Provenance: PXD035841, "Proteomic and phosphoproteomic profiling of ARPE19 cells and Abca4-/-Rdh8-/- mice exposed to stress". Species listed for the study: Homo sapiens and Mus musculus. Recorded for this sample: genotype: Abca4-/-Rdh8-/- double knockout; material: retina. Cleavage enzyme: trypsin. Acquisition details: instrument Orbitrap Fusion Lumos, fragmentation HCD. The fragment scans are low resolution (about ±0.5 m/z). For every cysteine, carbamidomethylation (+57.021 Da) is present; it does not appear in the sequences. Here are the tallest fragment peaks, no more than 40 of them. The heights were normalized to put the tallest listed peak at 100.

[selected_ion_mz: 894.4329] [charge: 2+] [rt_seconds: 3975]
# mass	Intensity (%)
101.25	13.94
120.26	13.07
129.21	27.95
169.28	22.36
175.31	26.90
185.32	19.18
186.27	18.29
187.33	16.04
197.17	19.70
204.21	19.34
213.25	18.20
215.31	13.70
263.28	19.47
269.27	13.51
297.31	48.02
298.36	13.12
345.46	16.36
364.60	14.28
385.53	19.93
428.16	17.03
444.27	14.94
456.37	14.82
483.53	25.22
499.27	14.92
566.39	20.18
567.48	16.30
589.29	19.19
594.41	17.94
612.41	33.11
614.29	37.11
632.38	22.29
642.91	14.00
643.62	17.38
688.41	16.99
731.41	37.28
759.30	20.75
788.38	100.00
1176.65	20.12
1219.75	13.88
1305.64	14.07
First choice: PAQWEFQIGPCEGIR (0.99)
Formula: C80H118N22O23S
Precursor error: +2.9 ppm
Explained intensity: 50%
Bond coverage: 9 of 14
Protein: Glutamine synthetase (Glul, P15105)
Location: 199-213
Observed mass: 1786.851 Da
Termini: one end was not made by the enzyme
Ions assigned:
* 175.31 = y1
* 345.46 = y3
* 731.41 = y6
* 788.38 = y7
* 1176.65 = y10
* 589.29 = y10^2
* 1305.64 = y11
* 169.28 = b2
* 297.31 = b3
* 483.53 = b4
* 612.41 = b5
* 759.30 = b6
* 456.37 = y4-H2O
* 594.41 = b5-H2O
* 269.27 = a3
* 120.26 = imm F